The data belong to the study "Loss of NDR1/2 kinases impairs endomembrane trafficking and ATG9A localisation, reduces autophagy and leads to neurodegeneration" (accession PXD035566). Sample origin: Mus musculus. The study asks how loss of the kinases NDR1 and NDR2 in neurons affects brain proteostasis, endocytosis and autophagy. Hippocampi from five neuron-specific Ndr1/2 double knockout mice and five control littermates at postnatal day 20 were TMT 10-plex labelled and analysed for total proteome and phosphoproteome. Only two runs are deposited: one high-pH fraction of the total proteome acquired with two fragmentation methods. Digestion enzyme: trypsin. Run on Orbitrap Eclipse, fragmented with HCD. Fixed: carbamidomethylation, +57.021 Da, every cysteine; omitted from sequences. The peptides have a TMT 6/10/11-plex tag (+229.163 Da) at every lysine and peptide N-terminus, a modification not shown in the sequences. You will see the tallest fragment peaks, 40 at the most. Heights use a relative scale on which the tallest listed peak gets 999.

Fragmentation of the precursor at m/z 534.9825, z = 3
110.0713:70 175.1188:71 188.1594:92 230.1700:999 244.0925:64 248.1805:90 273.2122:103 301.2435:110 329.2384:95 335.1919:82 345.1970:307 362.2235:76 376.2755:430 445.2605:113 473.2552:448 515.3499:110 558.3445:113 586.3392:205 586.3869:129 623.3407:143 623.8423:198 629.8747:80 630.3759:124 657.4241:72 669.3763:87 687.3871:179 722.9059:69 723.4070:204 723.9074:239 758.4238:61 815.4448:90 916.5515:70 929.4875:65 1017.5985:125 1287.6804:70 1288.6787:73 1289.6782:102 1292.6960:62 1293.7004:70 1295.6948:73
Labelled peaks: 376.2755 = y_1 +K | 916.5515 = y_7 | 1017.5985 = y_8 +T | 629.8747 = y_10^2+ +QI | 345.1970 = b_1 +D | 473.2552 = b_2 +Q | 586.3392 = b_3 +I | 687.3871 = b_4 +T | 758.4238 = b_5 +A | 815.4448 = b_6 +G | 929.4875 = b_7 +N | 515.3499 = y_2-17 | 586.3869 = y_3-17 | 657.4241 = y_4-17 | 669.3763 = b_4-18 | 445.2605 = a_2 | 558.3445 = a_3 | 230.1700 = tag ion
Putative peptide: DQITAGNAARK (confidence 99%)
Modifications: only the fixed ones; Chemical formula: C62[13C]8H121N19[15N]2O21; Calculated monoisotopic mass: 1601.9255 Da; Error: +0.1 ppm; Matched intensity: 62%; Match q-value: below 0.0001; Source protein: Bifunctional phosphoribosylaminoimidazole carboxylase/phosphoribosylaminoimidazole succinocarboxamide synthetase (Paics, Q9DCL9); Position in protein: 37-47